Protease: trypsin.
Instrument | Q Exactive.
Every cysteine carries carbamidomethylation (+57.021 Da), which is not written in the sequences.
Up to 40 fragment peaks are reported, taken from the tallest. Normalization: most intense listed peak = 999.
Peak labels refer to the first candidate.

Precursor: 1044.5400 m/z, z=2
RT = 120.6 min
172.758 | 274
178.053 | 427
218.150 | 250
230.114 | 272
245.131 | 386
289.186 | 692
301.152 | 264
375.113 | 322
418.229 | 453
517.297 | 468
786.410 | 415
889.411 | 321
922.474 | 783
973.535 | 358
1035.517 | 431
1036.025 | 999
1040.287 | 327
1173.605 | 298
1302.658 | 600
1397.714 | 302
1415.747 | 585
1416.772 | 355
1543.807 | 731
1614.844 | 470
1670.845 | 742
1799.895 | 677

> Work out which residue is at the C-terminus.
Lysine, written K.

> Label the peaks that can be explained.
218.150  y2
230.114  int TQ
245.131  b2
289.186  y3
301.152  int TQA
418.229  y4
517.297  y5
786.410  b7
922.474  y17²⁺
973.535  y9
1036.025  parent-NH3²⁺
1302.658  y12
1415.747  y13
1543.807  y14
1614.844  y15
1670.845  b15
1799.895  b16

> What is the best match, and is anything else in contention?
LMTQAQLEEATRQAVEAAK [high, 99%]

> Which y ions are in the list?
y2, y3, y4, y5, y9, y12, y13, y14, y15 and y17.

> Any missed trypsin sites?
1 found, after R12.

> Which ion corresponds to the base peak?
Peak at m/z 1036.025, assigned parent-NH3²⁺: the whole peptide after loss of ammonia.